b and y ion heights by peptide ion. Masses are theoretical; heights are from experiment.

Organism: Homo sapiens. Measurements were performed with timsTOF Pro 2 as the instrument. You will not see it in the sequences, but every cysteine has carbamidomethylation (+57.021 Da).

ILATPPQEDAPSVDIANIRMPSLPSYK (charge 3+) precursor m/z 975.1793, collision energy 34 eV
```text
227.175 | 7627 b2
298.213 | 4749 b3
399.260 | 8633 b4
745.413 | 4893 y13^2
850.467 | 5825 b8
852.461 | 7842 y15^2
965.494 | 3740 b9
1037.536 | 6836 y19^2
1078.571 | 4246 y9
1214.612 | 4749 y22^2
1215.639 | 3452 b23^2
1263.139 | 5757 y23^2
1264.165 | 10000 b24^2
```

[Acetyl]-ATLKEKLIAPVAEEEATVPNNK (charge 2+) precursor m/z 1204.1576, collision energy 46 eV
```text
472.251 | 10000 y4
571.320 | 4326 y5
713.419 | 6636 b6
826.503 | 4424 b7
939.587 | 6250 b8
1010.624 | 6152 b9
1201.570 | 3557 y11
1206.746 | 3076 b11
1397.691 | 9712 y13
```

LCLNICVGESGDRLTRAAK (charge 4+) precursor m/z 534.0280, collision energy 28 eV
```text
274.122 | 1775 b2
387.206 | 1652 b3
408.264 | 1425 y7^2
494.288 | 1259 y9^2
501.249 | 8877 b4
537.804 | 4995 y10^2
546.336 | 423 y5
602.326 | 2878 y11^2
614.333 | 2920 b5
630.836 | 10000 y12^2
659.420 | 867 y6
680.371 | 9854 y13^2
760.386 | 5840 y14^2
774.364 | 660 b6
815.521 | 423 y7
816.928 | 1631 y15^2
873.432 | 506 b7
873.949 | 2312 y16^2
930.491 | 568 y17^2
```

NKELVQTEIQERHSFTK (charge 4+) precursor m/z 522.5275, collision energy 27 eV
```text
243.140 | 809 b4^2
248.160 | 6689 y2
356.703 | 8311 b6^2
372.188 | 9263 b3
407.227 | 7720 b7^2
485.272 | 9189 b4
516.765 | 6914 y8^2
573.307 | 8823 y9^2
584.340 | 7866 b5
619.320 | 5884 y5
637.828 | 9854 y10^2
688.352 | 7720 y11^2
712.399 | 10000 b6
752.381 | 3750 y12^2
775.421 | 1617 y6
904.464 | 7500 y7
1032.522 | 6396 y8
1145.606 | 6396 y9
```

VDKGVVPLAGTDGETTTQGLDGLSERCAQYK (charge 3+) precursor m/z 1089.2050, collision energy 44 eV
```text
499.287 | 4121 b5
598.356 | 7251 b6
606.296 | 10000 y10^2
695.409 | 2749 b7
879.530 | 4504 b9
1211.584 | 1603 y10
1334.630 | 5342 y25^2
1384.164 | 5342 y26^2
1478.719 | 3970 b29^2
```

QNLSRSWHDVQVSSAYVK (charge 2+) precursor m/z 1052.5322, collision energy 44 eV
```text
480.282 | 10000 y4
567.314 | 9800 y5
654.346 | 9111 y6
1124.523 | 2178 b9
1223.592 | 5645 b10
```

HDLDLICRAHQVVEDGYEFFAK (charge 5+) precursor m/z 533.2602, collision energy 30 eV
```text
365.218 | 5864 y3
512.287 | 6465 y4
594.288 | 4333 b5
616.304 | 10000 b10^2
641.329 | 6533 y5
680.333 | 9600 b11^2
707.372 | 5000 b6
729.867 | 6133 b12^2
779.401 | 4199 b13^2
843.923 | 6802 b14^2
1023.504 | 8135 b8
1094.541 | 4534 b9
```

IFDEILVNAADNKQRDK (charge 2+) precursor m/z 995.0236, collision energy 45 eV
```text
505.229 | 9106 b4
546.299 | 6963 y4
788.437 | 6787 y6
974.501 | 5625 y8
1015.546 | 4553 b9
1045.538 | 5894 y9
1086.583 | 10000 b10
1159.581 | 8569 y10
1371.734 | 5713 y12
```

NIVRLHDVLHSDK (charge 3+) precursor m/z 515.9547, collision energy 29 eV
```text
349.172 | 5000 y3
367.227 | 7339 b6^2
424.741 | 5923 b7^2
486.231 | 7607 y4
596.388 | 8154 b5
599.315 | 5273 y5
610.331 | 7119 y10^2
659.865 | 10000 y11^2
698.383 | 4185 y6
716.407 | 7119 y12^2
733.447 | 5054 b6
813.410 | 6030 y7
848.474 | 3860 b7
947.542 | 4512 b8
1060.626 | 4890 b9
```

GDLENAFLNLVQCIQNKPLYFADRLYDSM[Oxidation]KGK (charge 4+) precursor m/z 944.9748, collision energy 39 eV
```text
286.140 | 9009 b3
415.182 | 4580 b4
479.265 | 687 y4
529.225 | 8853 b5
566.297 | 8853 y5
600.262 | 5112 b6
844.387 | 4810 y7
860.415 | 5728 b8
974.503 | 2443 y16^2
1084.562 | 10000 b19^2
1345.675 | 3970 y22^2
```

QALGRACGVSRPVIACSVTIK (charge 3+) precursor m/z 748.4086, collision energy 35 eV
```text
260.197 | 5156 y2
578.804 | 5342 b11^2
676.864 | 6958 b13^2
733.406 | 7080 b14^2
768.925 | 6396 b15^2
848.940 | 10000 b16^2
859.458 | 5898 y16^2
892.456 | 4968 b17^2
941.991 | 7266 b18^2
990.565 | 4163 y9
992.514 | 5342 b19^2
1000.499 | 683 b10
1049.056 | 6523 b20^2
1087.618 | 4099 y10
```

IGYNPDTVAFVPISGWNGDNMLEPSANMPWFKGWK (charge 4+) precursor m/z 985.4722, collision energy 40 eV
```text
448.219 | 3311 b4
518.309 | 777 y4
540.278 | 3479 y8^2
724.861 | 4695 y12^2
761.346 | 777 b7
789.382 | 2568 y13^2
845.924 | 2703 y14^2
851.456 | 2871 y6
860.415 | 4932 b8
931.452 | 1722 b9
948.509 | 1588 y7
968.466 | 3210 y16^2
1025.979 | 3074 y17^2
1054.490 | 2196 y18^2
1078.520 | 10000 b10
1079.550 | 2297 y8
1111.511 | 3750 y19^2
1177.589 | 3953 b11
1204.551 | 4290 y20^2
1233.062 | 3818 y21^2
1276.578 | 3142 y22^2
1333.120 | 2129 y23^2
1381.646 | 4797 y24^2
1387.726 | 3242 b13
1431.181 | 3008 y25^2
1448.714 | 1385 y12
1474.758 | 2634 b14
1531.779 | 1791 b15
1540.233 | 1588 y27^2
```